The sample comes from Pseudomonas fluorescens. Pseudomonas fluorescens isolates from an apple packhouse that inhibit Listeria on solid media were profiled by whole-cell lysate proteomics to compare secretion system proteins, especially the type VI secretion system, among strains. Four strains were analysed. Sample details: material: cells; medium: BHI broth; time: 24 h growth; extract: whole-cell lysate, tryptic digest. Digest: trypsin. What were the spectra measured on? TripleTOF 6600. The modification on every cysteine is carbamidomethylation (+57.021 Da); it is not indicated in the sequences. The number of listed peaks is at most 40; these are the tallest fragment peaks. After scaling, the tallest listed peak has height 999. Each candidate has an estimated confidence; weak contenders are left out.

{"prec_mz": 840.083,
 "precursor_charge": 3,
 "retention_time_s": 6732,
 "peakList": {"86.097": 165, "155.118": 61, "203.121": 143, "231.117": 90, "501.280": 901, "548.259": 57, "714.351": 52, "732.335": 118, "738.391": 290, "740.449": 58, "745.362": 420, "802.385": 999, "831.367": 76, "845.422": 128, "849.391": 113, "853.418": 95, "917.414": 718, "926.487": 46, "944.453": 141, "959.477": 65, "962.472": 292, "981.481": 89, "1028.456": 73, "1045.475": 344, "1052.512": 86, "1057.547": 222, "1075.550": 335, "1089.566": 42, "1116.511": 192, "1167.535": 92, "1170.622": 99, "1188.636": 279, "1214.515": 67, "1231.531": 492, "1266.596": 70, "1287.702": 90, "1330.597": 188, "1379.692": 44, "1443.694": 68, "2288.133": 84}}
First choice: VMSMVDSVLLLVDAQDGPM(ox)PQTR
Confidence in the match: secure, 99%
Modifications: oxidation on M19 | Molecular formula: C106H180N28O36S3 | Monoisotopic mass: 2517.2277 Da | Bond coverage: 13 of 22 | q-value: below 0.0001 | Neutral mass: 2517.227 Da | Residues whose order the peaks leave open: V1-M2, S3-V5, D6-V8, P18-M19, P20-R23
Annotation:
501.280,y4
745.362,y6
802.385,y7
917.414,y8
1045.475,y9
1116.511,y10
1231.531,y11
1330.597,y12
1443.694,y13
2288.133,y21
231.117,b2
548.259,b5
849.391,b8
962.472,b9
1075.550,b10
1188.636,b11
1287.702,b12
738.391,y7-CH4SO
853.418,y8-CH4SO
981.481,y9-CH4SO
1028.456,y9-NH3
1052.512,y10-CH4SO
1167.535,y11-CH4SO
1214.515,y11-NH3
1379.692,y13-CH4SO
831.367,b8-H2O
944.453,b9-H2O
1057.547,b10-H2O
1170.622,b11-H2O
203.121,a2
86.097,imm. L/I